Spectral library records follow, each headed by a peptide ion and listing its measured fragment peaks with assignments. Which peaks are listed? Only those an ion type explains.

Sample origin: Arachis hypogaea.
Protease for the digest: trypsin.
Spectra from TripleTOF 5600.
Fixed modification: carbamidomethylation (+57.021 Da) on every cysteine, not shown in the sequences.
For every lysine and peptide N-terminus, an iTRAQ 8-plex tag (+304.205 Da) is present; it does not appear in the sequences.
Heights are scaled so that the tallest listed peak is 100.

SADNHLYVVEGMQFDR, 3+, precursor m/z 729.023
110.072	98	imm H
136.077	37	imm Y
175.116	38	y1
553.273	22	b7²⁺
578.316	27	b3
692.361	71	b4
753.340	46	y6
829.401	100	b5
882.385	34	y7
942.505	61	b6
981.454	25	y8
1080.501	20	y9
1204.630	22	b8
1243.577	63	y10
Match probability: 99%